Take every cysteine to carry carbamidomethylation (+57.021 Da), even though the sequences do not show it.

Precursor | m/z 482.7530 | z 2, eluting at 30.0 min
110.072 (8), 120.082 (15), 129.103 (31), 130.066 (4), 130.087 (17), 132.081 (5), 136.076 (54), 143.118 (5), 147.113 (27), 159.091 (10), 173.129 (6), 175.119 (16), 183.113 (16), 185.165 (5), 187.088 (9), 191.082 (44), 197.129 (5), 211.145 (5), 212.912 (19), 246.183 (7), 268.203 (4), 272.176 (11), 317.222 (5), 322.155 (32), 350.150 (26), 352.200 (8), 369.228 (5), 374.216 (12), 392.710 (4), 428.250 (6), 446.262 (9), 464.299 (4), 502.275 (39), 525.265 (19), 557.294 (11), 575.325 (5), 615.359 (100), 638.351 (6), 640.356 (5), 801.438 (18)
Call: YWIQAQR
How sure: near certain, 98%
Chemical formula: C45H65N13O11 | Precursor mass error: -1.2 ppm | Matched intensity: 49% | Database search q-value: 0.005 | Protein: X-prolyl aminopeptidase (aminopeptidase P) 2, membrane-bound (xpnpep2, Q6ZM25) | Taxon: Danio rerio | Measured neutral mass: 963.491 Da
Marked peaks:
* 175.119 = y1
* 374.216 = y3
* 502.275 = y4
* 615.359 = y5
* 801.438 = y6
* 350.150 = b2
* 392.710 = y6-NH3^2
* 322.155 = a2
* 136.076 = immonium Y
* 159.091 = immonium W

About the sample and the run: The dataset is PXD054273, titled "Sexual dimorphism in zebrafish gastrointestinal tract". Origin (species): Danio rerio. Label-free proteomics of the zebrafish gastrointestinal tract to identify proteins underlying sexual dimorphism in digestion, absorption and drug metabolism. The sample: material: gastrointestinal tract. The digesting enzyme was trypsin. Spectra from Q Exactive HF, fragmentation method HCD.